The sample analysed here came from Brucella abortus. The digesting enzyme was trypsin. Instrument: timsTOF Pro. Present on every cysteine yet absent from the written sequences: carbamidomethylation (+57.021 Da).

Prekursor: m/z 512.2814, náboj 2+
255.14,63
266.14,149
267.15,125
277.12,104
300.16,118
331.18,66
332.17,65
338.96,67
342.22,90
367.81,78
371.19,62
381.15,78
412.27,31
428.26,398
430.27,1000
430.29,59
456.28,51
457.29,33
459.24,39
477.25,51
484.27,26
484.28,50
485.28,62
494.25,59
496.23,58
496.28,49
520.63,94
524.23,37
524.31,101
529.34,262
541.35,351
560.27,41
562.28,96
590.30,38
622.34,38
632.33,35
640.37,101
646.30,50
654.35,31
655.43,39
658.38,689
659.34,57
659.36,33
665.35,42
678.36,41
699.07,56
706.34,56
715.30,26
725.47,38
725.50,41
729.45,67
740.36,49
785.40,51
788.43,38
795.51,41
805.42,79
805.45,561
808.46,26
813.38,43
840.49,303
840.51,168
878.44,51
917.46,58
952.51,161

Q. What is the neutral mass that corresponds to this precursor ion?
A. It is 1022.548 Da, since (m/z − 1.00728) × 2 gives that value.

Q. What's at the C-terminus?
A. K = lysine.

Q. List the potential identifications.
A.
1. AFFEVPSVK (prob. 99%)

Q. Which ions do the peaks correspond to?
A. 430.27 (y4) | 529.34 (y5) | 658.38 (y6) | 805.45 (y7) | 952.51 (y8)
Likely also present: AIDALIPVGR (2+, m/z 512.81): 300.16 (b3) | 371.19 (b4) | 428.26 (y4) | 541.35 (y5) | 725.47 (y7) | 840.49 (y8)